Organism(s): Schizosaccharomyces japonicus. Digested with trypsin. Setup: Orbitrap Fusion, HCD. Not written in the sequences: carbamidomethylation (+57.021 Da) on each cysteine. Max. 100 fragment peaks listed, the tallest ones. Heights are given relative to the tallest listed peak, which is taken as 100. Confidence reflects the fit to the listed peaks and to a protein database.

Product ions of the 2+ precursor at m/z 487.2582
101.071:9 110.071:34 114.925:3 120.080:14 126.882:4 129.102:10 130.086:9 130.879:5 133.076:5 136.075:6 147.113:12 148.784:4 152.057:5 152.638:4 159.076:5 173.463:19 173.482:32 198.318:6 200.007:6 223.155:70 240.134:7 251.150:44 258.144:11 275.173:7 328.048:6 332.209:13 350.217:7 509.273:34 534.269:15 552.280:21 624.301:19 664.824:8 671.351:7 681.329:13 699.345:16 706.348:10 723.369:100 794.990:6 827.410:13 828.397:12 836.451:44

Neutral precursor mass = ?
The neutral mass is 972.502 Da, from (m/z − 1.00728) × 2.

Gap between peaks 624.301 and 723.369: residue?
The two peaks differ by 99.068; this matches valine (V), residue mass 99.068.

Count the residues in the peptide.
8 residues long.

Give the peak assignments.
147.113 y_1, 275.173 y_2, 509.273 y_4, 624.301 y_5, 723.369 y_6, 836.451 y_7, 251.150 b_2, 350.217 b_3, 552.280 b_5, 699.345 b_6, 827.410 b_7, 129.102 y_1-18, 130.086 y_1-17, 258.144 y_2-17, 706.348 y_6-17, 332.209 b_3-18, 534.269 b_5-18, 681.329 b_6-18, 223.155 a_2, 671.351 a_6, 101.071 Imm-Q, 110.071 Imm-H, 120.080 Imm-F

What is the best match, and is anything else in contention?
HIVDSFQK, 0.99

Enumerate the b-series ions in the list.
b2, b3, b5, b6 and b7.

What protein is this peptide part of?
Hsp70-like protein (ssc1, B6JYF3), residues 280 to 287.